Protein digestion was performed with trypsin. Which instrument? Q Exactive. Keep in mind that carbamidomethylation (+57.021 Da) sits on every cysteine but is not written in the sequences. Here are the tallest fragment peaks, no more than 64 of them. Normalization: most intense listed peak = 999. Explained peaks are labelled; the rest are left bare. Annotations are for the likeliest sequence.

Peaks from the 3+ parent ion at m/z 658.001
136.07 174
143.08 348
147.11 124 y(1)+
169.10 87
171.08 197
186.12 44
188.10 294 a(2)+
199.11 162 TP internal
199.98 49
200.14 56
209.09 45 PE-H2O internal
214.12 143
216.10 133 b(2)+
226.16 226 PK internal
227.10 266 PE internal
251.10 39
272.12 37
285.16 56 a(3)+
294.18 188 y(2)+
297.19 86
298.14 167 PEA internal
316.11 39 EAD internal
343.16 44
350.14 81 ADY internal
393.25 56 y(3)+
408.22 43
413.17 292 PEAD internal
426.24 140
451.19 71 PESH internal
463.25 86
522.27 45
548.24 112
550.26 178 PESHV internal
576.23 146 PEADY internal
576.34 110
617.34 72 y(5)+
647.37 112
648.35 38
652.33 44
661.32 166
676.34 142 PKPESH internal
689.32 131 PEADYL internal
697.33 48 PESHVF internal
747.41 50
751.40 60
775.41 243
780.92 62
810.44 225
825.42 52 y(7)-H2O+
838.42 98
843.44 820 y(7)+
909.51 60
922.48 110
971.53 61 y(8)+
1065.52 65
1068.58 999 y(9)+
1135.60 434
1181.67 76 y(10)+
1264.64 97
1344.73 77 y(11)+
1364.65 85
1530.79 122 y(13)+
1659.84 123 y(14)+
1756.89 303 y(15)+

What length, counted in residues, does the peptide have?
Its length is 17 residues.

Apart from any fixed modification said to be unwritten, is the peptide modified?
Modifications to report: none.

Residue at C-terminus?
Lysine (K)

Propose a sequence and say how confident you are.
#1 NTPEADYLPKPESHVFK (secure, 99%)
Likely co-fragmented peptide: AAAAEPAKEPEVYALTSGAK [z=3] - b(2)+ 143.08, b(3)+ 214.12, y(5)+ 463.25, y(6)+ 576.34, y(7)+ 647.37, y(8)+ 810.44, y(9)+ 909.51, b(11)+ 1065.52, y(11)+ 1135.60, y(12)+ 1264.64